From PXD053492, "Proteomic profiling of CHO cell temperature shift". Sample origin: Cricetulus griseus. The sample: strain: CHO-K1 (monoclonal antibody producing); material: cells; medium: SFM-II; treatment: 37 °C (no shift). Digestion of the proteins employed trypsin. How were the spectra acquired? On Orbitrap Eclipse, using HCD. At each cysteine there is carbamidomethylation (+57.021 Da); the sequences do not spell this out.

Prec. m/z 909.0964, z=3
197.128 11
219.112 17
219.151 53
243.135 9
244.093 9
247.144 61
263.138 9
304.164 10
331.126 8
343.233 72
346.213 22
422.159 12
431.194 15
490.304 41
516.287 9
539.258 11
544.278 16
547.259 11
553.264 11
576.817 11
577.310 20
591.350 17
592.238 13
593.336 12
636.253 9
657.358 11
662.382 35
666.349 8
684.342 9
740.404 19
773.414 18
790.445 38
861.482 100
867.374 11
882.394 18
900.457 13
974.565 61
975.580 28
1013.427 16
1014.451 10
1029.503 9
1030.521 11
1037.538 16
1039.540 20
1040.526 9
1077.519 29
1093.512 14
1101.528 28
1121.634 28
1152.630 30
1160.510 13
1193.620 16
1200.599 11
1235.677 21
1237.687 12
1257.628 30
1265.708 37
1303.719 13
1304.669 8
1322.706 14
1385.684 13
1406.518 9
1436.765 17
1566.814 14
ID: FVVYEEDMFSDQNFLAQATFPVK
How sure: 0.99
Could also be: none found
Elemental formula: C127H181N27O38S | Calculated monoisotopic mass: 2724.2782 Da | Error: -4.0 ppm | Share of listed intensity explained: 49% | Bonds covered: 13 of 22 | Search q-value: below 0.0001 | Precursor neutral mass: 2724.267 Da
Peaks accounted for:
197.128 internal PV
219.151 a2
244.093 internal DQ
247.144 b2
263.138 internal VY
331.126 internal SDQ
343.233 y3
346.213 b3
490.304 y4
591.350 y5
662.382 y6
773.414 y7-17
790.445 y7
861.482 y8
882.394 b7
974.565 y9
1013.427 b8
1121.634 y10
1235.677 y11